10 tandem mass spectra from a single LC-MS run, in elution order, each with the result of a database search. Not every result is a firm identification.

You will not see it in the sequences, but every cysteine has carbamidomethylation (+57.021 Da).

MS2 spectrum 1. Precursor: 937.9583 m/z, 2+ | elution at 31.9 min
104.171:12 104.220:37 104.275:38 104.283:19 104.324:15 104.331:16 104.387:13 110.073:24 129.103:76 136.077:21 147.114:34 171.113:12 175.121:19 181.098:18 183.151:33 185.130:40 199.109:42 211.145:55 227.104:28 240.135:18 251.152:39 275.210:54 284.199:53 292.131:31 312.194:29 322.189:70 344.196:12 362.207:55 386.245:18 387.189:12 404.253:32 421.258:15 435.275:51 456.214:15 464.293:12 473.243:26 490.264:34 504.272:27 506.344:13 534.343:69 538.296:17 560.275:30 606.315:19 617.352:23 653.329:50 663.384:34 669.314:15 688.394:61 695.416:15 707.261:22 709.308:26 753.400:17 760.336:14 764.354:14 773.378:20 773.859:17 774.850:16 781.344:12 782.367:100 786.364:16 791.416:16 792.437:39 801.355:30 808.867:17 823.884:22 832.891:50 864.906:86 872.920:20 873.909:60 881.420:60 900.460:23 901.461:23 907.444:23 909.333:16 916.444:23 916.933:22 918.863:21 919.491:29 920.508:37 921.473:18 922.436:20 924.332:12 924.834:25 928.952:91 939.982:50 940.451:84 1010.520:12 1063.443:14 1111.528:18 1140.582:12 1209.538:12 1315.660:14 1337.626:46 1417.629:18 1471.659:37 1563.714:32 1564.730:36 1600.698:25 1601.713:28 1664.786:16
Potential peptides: {"LPTPEPEPEKESDEKK with a sodium ion in place of a proton (+21.982 Da) (unlocalised)": 0.90}
Ion assignments:
129.103 → y1-H2O
147.114 → y1
183.151 → a2
211.145 → b2
275.210 → y2
284.199 → a3
312.194 → b3
386.245 → y3-H2O
387.189 → internal EKE
404.253 → y3
538.296 → b5
606.315 → y5
669.314 → y11^2
773.859 → y13-NH3^2
782.367 → y13^2
786.364 → b7
823.884 → y14-H2O^2
832.891 → y14^2
864.906 → b15^2
881.420 → y15^2
928.952 → parent-H2O^2
1337.626 → y11
1471.659 → b13
1563.714 → y13
1564.730 → y13 iso1
1600.698 → b14
1601.713 → b14 iso1
1664.786 → y14

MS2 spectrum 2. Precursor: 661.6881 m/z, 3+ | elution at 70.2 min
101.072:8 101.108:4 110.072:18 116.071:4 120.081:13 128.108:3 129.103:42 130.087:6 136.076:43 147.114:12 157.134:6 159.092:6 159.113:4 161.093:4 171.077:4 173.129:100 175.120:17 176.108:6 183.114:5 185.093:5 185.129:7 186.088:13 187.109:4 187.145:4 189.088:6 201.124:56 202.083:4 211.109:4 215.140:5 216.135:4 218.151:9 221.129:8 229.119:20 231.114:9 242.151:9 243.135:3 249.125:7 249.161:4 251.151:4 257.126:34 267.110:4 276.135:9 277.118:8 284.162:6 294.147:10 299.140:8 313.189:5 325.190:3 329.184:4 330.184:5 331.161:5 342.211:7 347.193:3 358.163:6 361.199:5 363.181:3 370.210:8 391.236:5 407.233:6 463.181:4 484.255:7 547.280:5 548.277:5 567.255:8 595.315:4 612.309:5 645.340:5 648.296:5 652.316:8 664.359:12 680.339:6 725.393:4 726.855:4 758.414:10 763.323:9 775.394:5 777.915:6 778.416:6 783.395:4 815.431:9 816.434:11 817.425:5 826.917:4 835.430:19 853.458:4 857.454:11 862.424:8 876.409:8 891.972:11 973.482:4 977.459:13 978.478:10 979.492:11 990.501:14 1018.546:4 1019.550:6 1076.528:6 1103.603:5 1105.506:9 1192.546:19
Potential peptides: {"SLLN(deam)NSHLLHQIQHEAK": 0.75, "SLLNN(deam)SHLLHQIQHEAK": 0.20}
Too few site-determining ions to place the modification firmly.
Ion assignments, taking the likeliest candidate:
101.072 → Imm-Q
101.108 → Imm-K
110.072 → Imm-H
129.103 → y1-H2O
130.087 → y1-NH3
147.114 → y1
173.129 → a2
183.114 → b2-H2O
201.124 → b2
218.151 → y2
329.184 → y3-H2O
347.193 → y3
370.210 → internal QIQ
484.255 → y4
612.309 → y5
725.393 → y6
777.915 → y13^2
778.416 → y13^2 iso1
826.917 → y14-NH3^2
835.430 → y14^2
853.458 → y7
891.972 → y15^2
973.482 → y8-NH3
1103.603 → y9

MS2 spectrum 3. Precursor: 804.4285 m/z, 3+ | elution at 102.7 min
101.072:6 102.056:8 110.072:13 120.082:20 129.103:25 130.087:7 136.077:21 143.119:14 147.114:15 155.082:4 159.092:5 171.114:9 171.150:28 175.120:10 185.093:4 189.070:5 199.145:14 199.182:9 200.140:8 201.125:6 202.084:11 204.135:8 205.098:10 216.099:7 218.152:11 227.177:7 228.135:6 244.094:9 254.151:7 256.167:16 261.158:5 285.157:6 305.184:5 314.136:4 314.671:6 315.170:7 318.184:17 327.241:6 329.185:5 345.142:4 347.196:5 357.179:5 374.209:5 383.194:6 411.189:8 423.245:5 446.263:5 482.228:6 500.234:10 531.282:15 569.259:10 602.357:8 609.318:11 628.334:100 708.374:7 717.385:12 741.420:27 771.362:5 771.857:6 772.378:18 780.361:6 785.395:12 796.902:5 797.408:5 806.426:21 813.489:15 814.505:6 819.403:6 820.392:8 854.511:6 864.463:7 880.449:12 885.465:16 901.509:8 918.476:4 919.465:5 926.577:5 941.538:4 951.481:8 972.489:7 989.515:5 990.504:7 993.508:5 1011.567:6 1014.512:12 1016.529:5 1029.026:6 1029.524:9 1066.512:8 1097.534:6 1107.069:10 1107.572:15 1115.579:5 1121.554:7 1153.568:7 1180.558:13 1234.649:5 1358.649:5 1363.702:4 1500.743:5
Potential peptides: {"VVGVIDAEKHELQEGVYELQR": 0.99}
Ion assignments:
101.072 → Imm-Q
102.056 → Imm-E
110.072 → Imm-H
136.077 → Imm-Y
171.150 → a2
175.120 → y1
199.145 → b2
256.167 → b3
329.185 → internal AEK
609.318 → y10-NH3^2
708.374 → y5
864.463 → y7
972.489 → y16^2
989.515 → b18-H2O^2
993.508 → y8
1029.026 → y17^2
1029.524 → y17^2 iso1
1107.069 → y19^2
1107.572 → y19^2 iso1
1234.649 → y10
1363.702 → y11
1500.743 → y12

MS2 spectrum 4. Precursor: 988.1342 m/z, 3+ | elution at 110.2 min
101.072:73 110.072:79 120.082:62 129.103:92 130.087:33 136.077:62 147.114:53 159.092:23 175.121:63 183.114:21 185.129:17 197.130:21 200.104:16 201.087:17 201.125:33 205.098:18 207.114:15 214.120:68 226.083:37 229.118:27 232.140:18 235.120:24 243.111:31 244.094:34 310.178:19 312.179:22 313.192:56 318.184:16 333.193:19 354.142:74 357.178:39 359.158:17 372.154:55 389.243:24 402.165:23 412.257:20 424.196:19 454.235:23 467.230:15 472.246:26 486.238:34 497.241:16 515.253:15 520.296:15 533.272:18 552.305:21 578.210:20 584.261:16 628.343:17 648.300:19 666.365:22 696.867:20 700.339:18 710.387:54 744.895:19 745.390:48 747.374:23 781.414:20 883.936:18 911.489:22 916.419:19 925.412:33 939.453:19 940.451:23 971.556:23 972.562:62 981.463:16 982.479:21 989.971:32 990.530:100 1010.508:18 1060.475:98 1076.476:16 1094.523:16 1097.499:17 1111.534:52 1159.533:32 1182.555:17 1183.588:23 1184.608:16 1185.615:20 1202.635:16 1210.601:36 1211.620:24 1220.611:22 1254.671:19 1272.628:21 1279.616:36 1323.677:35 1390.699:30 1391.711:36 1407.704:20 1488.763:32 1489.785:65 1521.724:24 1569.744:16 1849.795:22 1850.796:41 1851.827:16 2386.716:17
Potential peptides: {"ENQILTANDLPSYDDIVGSSEGTTEHR isolated at M+1": 0.90}
Ion assignments:
101.072 → Imm-Q
110.072 → Imm-H
136.077 → Imm-Y
175.121 → y1
226.083 → b2-H2O
244.094 → b2
312.179 → y2
354.142 → b3-H2O
372.154 → b3
402.165 → internal TAND
424.196 → y3-NH3
467.230 → b4-H2O
578.210 → internal PSYDD
700.339 → y6
916.419 → y8
925.412 → y17^2
981.463 → b9-H2O
1060.475 → y10
1159.533 → y11
1182.555 → y22^2
1272.628 → y12
1279.616 → b12-NH3
1849.795 → y17
1850.796 → y17 iso1

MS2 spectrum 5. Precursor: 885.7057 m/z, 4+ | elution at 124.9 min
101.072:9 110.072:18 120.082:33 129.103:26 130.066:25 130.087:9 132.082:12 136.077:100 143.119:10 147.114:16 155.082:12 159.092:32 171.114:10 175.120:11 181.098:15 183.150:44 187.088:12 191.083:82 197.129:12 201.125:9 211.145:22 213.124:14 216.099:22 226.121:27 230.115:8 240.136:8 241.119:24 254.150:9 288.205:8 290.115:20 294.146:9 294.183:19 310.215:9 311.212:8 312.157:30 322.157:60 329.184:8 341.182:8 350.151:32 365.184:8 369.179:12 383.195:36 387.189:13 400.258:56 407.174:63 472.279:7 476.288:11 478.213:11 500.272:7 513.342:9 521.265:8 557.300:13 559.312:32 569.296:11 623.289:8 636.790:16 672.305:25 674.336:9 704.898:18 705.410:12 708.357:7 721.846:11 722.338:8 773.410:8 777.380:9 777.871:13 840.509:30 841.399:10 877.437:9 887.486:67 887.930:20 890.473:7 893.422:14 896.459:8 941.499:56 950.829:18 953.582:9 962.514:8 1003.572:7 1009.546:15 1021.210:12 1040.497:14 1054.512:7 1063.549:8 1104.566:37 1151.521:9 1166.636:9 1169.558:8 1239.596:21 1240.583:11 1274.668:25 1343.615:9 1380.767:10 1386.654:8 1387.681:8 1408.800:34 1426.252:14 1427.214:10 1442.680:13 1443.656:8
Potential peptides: {"YWGAPIPIVHCHDCGPVAVPDKDLPVMLPGVK isolated at M+2": 0.90}
Ion assignments:
110.072 → Imm-H
129.103 → y1-H2O
130.087 → y1-NH3
136.077 → Imm-Y
147.114 → y1
159.092 → Imm-W
226.121 → internal GAP
254.150 → internal GPV
310.215 → internal PIV
312.157 → internal VPD
322.157 → a2
341.182 → internal PDK
350.151 → b2
383.195 → internal AVPD
400.258 → y4
407.174 → b3
478.213 → b4
513.342 → y5
569.296 → internal PDKDL
704.898 → y13^2
840.509 → y8
950.829 → y26^3
953.582 → y9
1063.549 → y30^3
1408.800 → y13

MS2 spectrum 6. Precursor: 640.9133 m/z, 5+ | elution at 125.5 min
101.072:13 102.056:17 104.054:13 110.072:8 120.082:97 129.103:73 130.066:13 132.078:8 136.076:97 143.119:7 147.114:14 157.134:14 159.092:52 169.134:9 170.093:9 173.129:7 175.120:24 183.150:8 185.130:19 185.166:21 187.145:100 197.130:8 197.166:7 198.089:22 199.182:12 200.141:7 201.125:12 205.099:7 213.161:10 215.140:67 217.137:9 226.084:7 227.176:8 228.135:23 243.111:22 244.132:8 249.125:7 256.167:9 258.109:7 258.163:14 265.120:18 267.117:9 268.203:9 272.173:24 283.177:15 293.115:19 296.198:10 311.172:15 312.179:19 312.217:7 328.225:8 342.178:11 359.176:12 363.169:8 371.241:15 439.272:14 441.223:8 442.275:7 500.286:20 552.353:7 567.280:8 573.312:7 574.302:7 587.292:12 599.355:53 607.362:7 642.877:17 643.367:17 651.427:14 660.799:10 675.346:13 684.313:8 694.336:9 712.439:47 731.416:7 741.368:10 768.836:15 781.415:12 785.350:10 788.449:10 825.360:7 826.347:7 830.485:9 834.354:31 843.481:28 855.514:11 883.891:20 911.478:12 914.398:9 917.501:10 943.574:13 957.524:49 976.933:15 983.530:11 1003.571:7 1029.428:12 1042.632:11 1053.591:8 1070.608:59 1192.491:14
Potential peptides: {"VLKPGGVFGVYEWVMTDKYDETNEEHR isolated at M+2": 0.99}
Ion assignments:
102.056 → Imm-E
104.054 → Imm-M
110.072 → Imm-H
120.082 → Imm-F
136.076 → Imm-Y
159.092 → Imm-W
175.120 → y1
185.166 → a2
213.161 → b2
283.177 → internal KPG
311.172 → internal PGGV
312.179 → y2
441.223 → y3
552.353 → b6
651.427 → b7
660.799 → y10^2
684.313 → y5
768.836 → y12^2
785.350 → y6
825.360 → y13-H2O^2
834.354 → y13^2
855.514 → b9
883.891 → y14^2
914.398 → y7
976.933 → y15^2
1029.428 → y8
1192.491 → y9

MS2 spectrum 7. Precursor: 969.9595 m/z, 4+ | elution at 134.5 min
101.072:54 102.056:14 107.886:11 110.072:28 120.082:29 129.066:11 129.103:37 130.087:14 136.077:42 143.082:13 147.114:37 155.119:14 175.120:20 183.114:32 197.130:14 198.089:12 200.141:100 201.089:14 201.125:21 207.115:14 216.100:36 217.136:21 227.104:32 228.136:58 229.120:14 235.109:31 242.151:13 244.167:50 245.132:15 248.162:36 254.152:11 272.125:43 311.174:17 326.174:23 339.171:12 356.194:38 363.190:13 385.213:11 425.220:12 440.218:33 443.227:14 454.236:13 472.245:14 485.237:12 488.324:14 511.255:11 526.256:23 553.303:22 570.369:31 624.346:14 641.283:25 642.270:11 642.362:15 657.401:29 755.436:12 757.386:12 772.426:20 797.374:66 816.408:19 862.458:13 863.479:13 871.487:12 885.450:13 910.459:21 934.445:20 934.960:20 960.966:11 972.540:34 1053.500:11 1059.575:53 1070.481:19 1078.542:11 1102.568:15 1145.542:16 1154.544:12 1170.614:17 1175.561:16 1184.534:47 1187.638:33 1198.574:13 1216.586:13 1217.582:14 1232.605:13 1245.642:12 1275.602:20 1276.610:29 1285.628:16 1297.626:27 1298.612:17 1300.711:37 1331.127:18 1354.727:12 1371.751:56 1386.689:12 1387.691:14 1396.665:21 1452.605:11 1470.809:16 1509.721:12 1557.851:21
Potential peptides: {"SQSSLFEDLLSNDNLQSEPEVEQSGQQQQQEQPK isolated at M+2": 0.55, "another sequence or form": 0.45}
Ion assignments:
101.072 → Imm-Q
102.056 → Imm-E
120.082 → Imm-F
129.103 → y1-H2O
130.087 → y1-NH3
147.114 → y1
198.089 → b2-H2O
216.100 → b2
244.167 → y2
443.227 → y7^2
485.237 → b5-H2O
757.386 → y6
885.450 → y7
934.445 → y16^2
1154.544 → y20-NH3^2
1198.574 → y10
1285.628 → y11
1396.665 → y12-NH3

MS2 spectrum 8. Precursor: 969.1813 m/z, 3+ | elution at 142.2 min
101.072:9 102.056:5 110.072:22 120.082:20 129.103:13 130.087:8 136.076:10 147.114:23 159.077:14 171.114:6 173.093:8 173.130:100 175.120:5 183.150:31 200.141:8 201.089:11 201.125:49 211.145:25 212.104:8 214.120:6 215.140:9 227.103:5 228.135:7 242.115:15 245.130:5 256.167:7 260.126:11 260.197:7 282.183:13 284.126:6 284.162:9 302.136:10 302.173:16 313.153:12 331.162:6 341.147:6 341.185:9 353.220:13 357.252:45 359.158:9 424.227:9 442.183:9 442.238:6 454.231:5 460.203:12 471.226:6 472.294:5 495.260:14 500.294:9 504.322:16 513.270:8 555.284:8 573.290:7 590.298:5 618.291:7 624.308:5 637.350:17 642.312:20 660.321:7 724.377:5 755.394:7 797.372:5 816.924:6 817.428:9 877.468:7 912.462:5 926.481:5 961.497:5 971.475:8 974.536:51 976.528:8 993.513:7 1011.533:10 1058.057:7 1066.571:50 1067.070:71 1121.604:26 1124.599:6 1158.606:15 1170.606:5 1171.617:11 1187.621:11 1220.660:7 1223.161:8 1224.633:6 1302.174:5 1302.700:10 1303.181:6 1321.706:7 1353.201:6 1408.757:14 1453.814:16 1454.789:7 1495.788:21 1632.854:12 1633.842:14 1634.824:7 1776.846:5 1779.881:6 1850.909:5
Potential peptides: {"SLTGTAEIPLAAFHSSTVFPSGTQFPIK isolated at M+1": 0.99}
Ion assignments:
101.072 → Imm-Q
102.056 → Imm-E
110.072 → Imm-H
120.082 → Imm-F
129.103 → y1-H2O
130.087 → y1-NH3
147.114 → y1
159.077 → internal TG
173.093 → internal TA
173.130 → a2
183.150 → internal IP-CO
201.089 → internal AE
201.125 → b2
211.145 → internal IP
215.140 → internal LT
242.115 → internal PSG
245.130 → internal FP
256.167 → internal LAA
260.126 → internal TGT
260.197 → y2
282.183 → internal PLA
284.126 → internal TAE-H2O
284.162 → b3-H2O
302.136 → internal TAE
302.173 → b3
331.162 → internal TGTA
341.185 → b4-H2O
353.220 → internal PLAA
357.252 → y3
359.158 → internal GTAE
442.238 → b5-H2O
471.226 → internal PSGTQ
504.322 → y4
513.270 → b6-H2O
618.291 → internal PSGTQF
637.350 → internal PLAAFH
642.312 → b7-H2O
660.321 → b7
755.394 → b8-H2O
816.924 → y15^2
817.428 → y15^2 iso1
877.468 → y8
961.497 → y18^2
974.536 → y9
1058.057 → b21^2
1066.571 → y20^2
1067.070 → y20^2 iso1
1121.604 → y10
1187.621 → y22^2
1220.660 → y11
1223.161 → y23^2
1302.174 → y25^2
1321.706 → y12
1408.757 → y13
1495.788 → y14
1632.854 → y15
1779.881 → y16

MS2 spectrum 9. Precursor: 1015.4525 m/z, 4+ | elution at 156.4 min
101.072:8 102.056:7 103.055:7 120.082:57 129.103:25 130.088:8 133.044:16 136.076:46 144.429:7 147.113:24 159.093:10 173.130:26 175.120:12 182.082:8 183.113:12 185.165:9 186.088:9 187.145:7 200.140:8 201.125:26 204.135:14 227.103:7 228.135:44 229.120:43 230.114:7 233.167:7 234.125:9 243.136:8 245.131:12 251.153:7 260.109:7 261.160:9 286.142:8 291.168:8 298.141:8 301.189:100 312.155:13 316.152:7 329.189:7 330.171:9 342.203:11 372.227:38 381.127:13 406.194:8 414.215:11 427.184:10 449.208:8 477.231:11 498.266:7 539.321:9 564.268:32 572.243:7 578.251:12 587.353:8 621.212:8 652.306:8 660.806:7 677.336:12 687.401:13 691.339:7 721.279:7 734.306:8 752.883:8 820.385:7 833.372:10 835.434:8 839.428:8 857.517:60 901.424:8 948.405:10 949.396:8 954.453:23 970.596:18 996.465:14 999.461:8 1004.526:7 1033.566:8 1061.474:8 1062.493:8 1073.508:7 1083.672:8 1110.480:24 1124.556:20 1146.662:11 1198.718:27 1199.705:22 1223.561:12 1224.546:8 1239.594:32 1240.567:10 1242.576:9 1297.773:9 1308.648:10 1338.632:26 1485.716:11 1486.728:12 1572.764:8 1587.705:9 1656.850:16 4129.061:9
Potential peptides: {"SLECVVADDVDKEDYGDLFGQVCGYIDCSAISADGSK isolated at M+1": 0.90}
Ion assignments:
101.072 → Imm-Q
102.056 → Imm-E
120.082 → Imm-F
129.103 → y1-H2O
130.088 → y1-NH3
133.044 → Imm-C(cam)
136.076 → Imm-Y
147.113 → y1
173.130 → a2
183.113 → b2-H2O
201.125 → b2
230.114 → y5-H2O^2
286.142 → internal VAD
291.168 → y3
312.155 → b3-H2O
330.171 → b3
381.127 → internal CGY
406.194 → y4
449.208 → internal YGDL
477.231 → y5
564.268 → y6
1110.480 → y11
1223.561 → y12

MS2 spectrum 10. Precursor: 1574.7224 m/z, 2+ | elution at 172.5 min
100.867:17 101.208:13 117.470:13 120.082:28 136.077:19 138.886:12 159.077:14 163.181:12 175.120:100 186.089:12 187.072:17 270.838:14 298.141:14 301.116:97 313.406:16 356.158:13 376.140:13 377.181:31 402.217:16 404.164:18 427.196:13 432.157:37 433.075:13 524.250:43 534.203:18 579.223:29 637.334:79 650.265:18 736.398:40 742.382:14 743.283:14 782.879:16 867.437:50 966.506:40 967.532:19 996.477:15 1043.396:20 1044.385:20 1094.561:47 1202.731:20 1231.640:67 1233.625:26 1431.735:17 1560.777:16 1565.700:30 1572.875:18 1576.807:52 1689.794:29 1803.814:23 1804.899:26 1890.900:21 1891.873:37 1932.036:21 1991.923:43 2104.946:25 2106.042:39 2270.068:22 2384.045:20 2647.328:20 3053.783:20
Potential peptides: {"DANMFWDYLTSNEESIHQVMVLFSDR isolated at M+1": 0.99}
Ion assignments:
120.082 → Imm-F
136.077 → Imm-Y
159.077 → a2
175.120 → y1
186.089 → internal AN
187.072 → b2
301.116 → b3
377.181 → y3
432.157 → b4
524.250 → y4
579.223 → b5
637.334 → y5
736.398 → y6
867.437 → y7
966.506 → y8
996.477 → y17^2
1043.396 → b8
1094.561 → y9
1231.640 → y10
1431.735 → y12
1560.777 → y13
1565.700 → parent-NH3^2
1689.794 → y14
1890.900 → y16
1991.923 → y17

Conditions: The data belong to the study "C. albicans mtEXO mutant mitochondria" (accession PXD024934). Sample from Candida albicans. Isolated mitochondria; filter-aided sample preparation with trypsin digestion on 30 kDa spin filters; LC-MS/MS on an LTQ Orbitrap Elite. Sample details: material: isolated mitochondria; extract: FASP trypsin digest. Protein digestion was performed with trypsin. Spectra from LTQ Orbitrap Elite, fragmentation method HCD.